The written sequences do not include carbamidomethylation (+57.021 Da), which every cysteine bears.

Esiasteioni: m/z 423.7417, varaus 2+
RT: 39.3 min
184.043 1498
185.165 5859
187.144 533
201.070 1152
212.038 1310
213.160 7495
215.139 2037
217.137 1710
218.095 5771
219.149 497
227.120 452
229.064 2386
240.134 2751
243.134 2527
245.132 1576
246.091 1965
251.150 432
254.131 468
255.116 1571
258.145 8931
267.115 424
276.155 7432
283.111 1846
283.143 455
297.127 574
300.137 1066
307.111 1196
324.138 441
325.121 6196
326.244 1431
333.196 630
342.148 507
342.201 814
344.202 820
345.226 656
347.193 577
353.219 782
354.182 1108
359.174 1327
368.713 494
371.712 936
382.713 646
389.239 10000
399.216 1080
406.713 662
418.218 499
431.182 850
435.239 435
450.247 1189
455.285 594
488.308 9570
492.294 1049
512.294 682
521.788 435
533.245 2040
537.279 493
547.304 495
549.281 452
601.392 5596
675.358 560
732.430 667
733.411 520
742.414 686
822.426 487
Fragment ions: y2 = 276.155, y3 = 389.239, y4 = 488.308, y5 = 601.392, y6 = 732.430, b2 = 246.091, b3 = 359.174, y2-18 = 258.145, b2-17 = 229.064, b3-17 = 342.148, a2 = 218.095, int LV-28 = 185.165, int LV = 213.160, int LE-28 = 215.139, int ML-28 = 217.137, int LE = 243.134, int ML = 245.132, int LVL = 326.244, int VLE = 342.201, int MLV = 344.202, int LVLE = 455.285
Suggested sequence: NMLVLEK
Certainty: 99%
Runners-up: none in contention
PTMs: none
Elemental formula: C37H67N9O11S
Calculated monoisotopic mass: 845.4681 Da
Error: +0.9 ppm
Source protein: Uncharacterized protein (LMXM_34_3720, E9B6Q0)
Protein positions: 348-354
Species: Leishmania mexicana
Precursor neutral mass: 845.469 Da
Order not shown by the fragments: E6-K7

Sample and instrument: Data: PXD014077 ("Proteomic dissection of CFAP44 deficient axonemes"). The specimen is from Leishmania mexicana MHOM/GT/2001/U1103. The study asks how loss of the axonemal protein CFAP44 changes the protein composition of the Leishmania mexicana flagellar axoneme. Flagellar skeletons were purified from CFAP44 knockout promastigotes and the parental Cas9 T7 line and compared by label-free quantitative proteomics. The proteins had been digested by trypsin. Acquisition details: instrument Q Exactive, fragmentation HCD.